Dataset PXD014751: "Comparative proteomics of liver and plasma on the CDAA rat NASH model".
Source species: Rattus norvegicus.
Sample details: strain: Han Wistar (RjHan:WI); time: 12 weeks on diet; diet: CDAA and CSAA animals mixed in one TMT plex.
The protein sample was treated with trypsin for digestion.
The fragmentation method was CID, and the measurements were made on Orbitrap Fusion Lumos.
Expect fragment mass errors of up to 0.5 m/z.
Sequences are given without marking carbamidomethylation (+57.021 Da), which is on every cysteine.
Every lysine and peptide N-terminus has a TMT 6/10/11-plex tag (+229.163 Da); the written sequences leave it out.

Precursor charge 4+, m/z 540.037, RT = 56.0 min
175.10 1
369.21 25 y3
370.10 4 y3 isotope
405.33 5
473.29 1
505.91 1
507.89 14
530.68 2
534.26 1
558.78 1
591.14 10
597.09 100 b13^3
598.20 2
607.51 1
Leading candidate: RPKEEDSSAGTGDPPR
Match confidence: highly likely, 90%
Other candidates: none close
PTMs: only the fixed ones
Formula: C84[13C]8H151N25[15N]2O32
Calculated mass: 2156.1228 Da
Matched intensity: 77%
Bond coverage: 1 of 15
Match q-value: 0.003
From protein: Ubiquitin carboxyl-terminal hydrolase (Usp5, A6ILL7)
Position in protein: 78-93
Protein's organism: Rattus norvegicus
Observed mass: 2156.119 Da
Order taken from the database: R1-D13, P14-R16